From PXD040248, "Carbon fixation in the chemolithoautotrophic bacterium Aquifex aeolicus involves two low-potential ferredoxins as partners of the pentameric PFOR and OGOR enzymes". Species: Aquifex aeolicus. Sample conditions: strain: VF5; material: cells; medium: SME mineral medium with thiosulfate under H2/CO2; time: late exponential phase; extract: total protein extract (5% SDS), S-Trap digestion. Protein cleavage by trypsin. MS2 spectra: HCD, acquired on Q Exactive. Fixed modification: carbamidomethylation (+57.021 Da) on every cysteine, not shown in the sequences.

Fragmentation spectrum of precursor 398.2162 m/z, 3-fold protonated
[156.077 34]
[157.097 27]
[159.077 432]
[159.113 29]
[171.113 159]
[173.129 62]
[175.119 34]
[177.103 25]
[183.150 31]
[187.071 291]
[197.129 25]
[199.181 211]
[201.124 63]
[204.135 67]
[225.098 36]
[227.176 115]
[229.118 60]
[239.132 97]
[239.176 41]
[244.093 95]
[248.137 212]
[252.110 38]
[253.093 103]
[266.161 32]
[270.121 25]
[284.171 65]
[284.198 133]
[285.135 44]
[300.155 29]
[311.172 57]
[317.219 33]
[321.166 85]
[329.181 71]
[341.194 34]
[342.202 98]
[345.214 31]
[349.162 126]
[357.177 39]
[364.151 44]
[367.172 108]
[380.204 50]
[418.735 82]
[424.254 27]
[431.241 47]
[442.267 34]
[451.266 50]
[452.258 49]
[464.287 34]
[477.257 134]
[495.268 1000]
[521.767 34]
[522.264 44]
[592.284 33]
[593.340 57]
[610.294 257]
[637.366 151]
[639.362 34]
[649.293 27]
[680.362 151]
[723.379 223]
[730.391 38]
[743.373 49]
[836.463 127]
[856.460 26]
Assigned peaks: 284.171 (y2 +HK), 341.194 (y3 +G), 495.268 (y5 +PG), 248.137 (y5(2+)), 610.294 (y6 +D), 723.379 (y7 +L), 836.463 (y8 +L), 418.735 (y8(2+)), 187.071 (b2 +GE), 244.093 (b3 +G), 357.177 (b4 +I), 266.161 (y2-H2O), 380.204 (y4-H2O), 592.284 (y6-H2O), 680.362 (b7-H2O), 159.077 (a2), 329.181 (a4), 171.113 (int. GI), 199.181 (int. IL-CO), 201.124 (int. LD-CO), 227.176 (int. IL), 229.118 (int. LD), 252.110 (int. GGH), 284.198 (int. GIL), 300.155 (int. EGI), 342.202 (int. LLD), 349.162 (int. PGGH)
Rank 1: GEGILLDPGGHK 99%
Modifications: none
Calculated mass: 1191.6248 Da
Precursor error: +1.7 ppm
Bonds covered: 8 of 11
Protein: Metallo-beta-lactamase domain-containing protein (aq_990, O67114)
Protein positions: 37-48
Precursor neutral mass: 1191.627 Da